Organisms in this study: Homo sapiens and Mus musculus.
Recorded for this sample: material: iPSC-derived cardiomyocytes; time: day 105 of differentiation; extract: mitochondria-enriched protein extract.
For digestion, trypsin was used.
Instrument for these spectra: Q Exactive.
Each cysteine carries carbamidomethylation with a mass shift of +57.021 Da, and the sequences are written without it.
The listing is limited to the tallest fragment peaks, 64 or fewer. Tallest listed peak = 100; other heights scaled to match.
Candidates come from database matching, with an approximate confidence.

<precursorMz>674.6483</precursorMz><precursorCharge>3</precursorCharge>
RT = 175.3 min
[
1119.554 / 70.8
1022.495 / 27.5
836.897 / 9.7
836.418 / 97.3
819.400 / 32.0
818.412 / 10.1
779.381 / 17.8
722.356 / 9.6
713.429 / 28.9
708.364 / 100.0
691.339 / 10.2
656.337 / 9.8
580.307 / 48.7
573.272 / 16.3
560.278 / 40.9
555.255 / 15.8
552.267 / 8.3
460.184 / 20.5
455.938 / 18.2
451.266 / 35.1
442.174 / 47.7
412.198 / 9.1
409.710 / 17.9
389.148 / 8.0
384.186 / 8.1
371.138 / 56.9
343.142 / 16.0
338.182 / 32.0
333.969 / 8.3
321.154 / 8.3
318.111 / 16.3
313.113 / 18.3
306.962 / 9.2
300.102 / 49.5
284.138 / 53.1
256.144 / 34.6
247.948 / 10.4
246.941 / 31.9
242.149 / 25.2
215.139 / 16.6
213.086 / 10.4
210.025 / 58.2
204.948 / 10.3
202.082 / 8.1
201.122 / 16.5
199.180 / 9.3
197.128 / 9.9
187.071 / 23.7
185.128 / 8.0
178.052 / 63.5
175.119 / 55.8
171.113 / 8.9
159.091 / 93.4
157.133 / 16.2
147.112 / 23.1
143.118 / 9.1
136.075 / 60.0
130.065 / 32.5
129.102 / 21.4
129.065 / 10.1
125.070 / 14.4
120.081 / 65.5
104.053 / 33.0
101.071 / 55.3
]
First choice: EGMAALQSDPWQQELYR
Est. probability: 99%
PTMs: none
Precursor mass error: -4.1 ppm
Share of listed intensity explained: 68%
Backbone bonds with an ion: 13 of 16
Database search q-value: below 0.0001
From protein: Very long-chain specific acyl-CoA dehydrogenase, mitochondrial (ACADVL, P49748)
Neutral mass: 2020.923 Da
Residues whose order the peaks leave open: E1-G2, Q7-D9
Peak identities: 175.119 -> y1 | 338.182 -> y2 | 451.266 -> y3 | 580.307 -> y4 | 708.364 -> y5 | 836.418 -> y6 | 1022.495 -> y7 | 1119.554 -> y8 | 560.278 -> y8++ | 187.071 -> b2 | 318.111 -> b3 | 389.148 -> b4 | 460.184 -> b5 | 573.272 -> b6 | 321.154 -> y2-NH3 | 691.339 -> y5-NH3 | 818.412 -> y6-H2O | 819.400 -> y6-NH3 | 409.710 -> y6-H2O++ | 300.102 -> b3-H2O | 371.138 -> b4-H2O | 442.174 -> b5-H2O | 555.255 -> b6-H2O | 157.133 -> int. AL-CO | 185.128 -> int. AL | 213.086 -> int. DP | 242.149 -> int. LQ | 256.144 -> int. PW-CO | 284.138 -> int. PW | 412.198 -> int. PWQ | 101.071 -> imm. Q | 104.053 -> imm. M | 136.075 -> imm. Y | 159.091 -> imm. W